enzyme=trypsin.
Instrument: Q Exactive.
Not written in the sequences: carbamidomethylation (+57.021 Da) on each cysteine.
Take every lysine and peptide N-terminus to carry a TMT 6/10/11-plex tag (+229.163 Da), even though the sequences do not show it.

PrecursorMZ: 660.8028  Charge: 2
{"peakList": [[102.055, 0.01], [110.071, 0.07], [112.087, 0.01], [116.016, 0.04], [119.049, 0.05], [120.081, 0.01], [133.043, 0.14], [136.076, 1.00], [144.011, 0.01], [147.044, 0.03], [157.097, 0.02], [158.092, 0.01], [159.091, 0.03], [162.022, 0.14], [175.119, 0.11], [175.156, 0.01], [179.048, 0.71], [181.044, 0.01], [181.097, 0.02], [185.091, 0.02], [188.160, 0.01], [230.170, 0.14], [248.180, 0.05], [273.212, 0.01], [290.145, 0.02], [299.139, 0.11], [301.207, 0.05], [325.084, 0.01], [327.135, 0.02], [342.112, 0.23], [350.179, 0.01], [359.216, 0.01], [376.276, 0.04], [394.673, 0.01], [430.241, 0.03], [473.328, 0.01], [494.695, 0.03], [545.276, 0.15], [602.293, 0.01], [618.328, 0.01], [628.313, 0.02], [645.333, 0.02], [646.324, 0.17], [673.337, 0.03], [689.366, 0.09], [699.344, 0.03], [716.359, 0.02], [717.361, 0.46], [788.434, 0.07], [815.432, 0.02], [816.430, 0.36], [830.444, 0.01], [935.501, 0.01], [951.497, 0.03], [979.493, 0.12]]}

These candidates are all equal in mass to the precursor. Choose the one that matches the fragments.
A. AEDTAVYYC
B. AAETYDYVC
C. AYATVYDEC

AEDTAVYYC, choice A. Matching b and y ions: 8 for A, 2 for B and 2 for C.

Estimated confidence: 99%
Matched peaks:
136.076  immonium Y
179.048  y1
717.361  b5
816.430  b6
342.112  y2
646.324  b4
545.276  b3
230.170  intact tag
133.043  immonium C(cam)
979.493  b7
299.139  internal-YY-CO
689.366  a5
788.434  a6
301.207  b1
951.497  a7
699.344  b5-H2O
628.313  b4-H2O
327.135  internal-YY
273.212  a1
618.328  a4
102.055  immonium E